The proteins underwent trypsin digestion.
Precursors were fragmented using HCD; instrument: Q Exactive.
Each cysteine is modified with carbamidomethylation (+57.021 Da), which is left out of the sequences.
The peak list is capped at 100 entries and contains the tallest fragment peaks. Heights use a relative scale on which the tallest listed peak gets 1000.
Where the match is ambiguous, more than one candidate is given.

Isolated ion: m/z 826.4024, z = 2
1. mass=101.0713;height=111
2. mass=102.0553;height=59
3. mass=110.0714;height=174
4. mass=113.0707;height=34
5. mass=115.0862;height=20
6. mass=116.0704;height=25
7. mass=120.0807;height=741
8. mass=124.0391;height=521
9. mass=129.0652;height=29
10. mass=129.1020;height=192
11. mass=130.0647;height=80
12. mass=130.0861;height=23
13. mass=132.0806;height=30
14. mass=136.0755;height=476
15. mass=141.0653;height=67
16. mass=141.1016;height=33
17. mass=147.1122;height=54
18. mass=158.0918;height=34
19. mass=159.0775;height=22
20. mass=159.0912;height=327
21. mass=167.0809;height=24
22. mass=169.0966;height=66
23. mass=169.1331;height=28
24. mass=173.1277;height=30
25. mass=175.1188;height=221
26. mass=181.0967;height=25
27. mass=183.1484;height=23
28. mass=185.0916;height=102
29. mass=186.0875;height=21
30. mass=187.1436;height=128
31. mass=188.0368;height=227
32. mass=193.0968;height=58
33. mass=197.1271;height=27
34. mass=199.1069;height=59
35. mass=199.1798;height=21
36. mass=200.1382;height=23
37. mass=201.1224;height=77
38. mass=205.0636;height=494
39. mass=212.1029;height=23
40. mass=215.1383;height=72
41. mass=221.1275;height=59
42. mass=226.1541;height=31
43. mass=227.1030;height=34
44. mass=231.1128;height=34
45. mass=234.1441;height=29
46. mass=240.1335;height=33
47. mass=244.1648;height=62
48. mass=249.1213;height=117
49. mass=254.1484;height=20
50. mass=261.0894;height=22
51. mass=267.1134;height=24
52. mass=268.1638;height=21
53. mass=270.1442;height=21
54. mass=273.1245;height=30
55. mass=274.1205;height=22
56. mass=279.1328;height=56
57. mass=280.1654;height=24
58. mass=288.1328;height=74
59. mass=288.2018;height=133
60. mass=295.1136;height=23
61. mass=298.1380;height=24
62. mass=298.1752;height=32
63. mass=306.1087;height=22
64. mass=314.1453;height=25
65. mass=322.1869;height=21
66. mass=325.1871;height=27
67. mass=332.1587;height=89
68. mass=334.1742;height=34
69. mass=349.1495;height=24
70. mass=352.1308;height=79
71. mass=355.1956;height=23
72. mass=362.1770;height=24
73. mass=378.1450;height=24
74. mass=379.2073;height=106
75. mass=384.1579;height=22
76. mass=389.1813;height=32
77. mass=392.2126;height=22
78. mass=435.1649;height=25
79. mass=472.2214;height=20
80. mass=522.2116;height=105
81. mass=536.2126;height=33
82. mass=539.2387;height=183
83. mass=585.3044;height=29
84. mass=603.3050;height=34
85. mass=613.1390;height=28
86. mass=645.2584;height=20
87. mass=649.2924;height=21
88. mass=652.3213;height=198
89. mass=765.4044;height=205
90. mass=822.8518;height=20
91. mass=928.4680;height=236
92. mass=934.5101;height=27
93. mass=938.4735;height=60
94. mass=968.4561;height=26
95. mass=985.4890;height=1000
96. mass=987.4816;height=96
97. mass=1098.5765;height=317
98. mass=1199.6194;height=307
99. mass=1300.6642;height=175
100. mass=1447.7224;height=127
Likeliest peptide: GM(+15.99)FTTLGYLICGFR
Probability: 0.99
Other contenders: -
Modifications: oxidation on M2
Monoisotopic mass: 1650.7898 Da
Precursor error: +0.3 ppm
Explained intensity: 60%
Backbone bonds with an ion: 12 of 13
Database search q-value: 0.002
Precursor neutral mass: 1650.790 Da
Cleavage: one end was not made by the enzyme
Order not fixed by the main ion series: G1-M2
Peak assignments: y1 at 175.1188, y2 at 322.1869, y3 at 379.2073, y4 at 539.2387, y5 at 652.3213, y6 at 765.4044, y7 at 928.4680, y8 at 985.4890, y9 at 1098.5765, y10 at 1199.6194, y11 at 1300.6642, y12 at 1447.7224, b2 at 205.0636, b3 at 352.1308, y1-NH3 at 158.0918, y3-NH3 at 362.1770, y4-NH3 at 522.2116, y8-NH3 at 968.4561, b2-CH4SO at 141.0653, b3-CH4SO at 288.1328, b4-CH4SO at 389.1813, b4-H2O at 435.1649, b5-H2O at 536.2126, TL-CO internal at 187.1436, TL-H2O internal at 197.1271, TL internal at 215.1383, FT-CO internal at 221.1275, FT-H2O internal at 231.1128, FT internal at 249.1213, IC internal at 274.1205, LGY internal at 334.1742, imm. F at 120.0807, imm. Y at 136.0755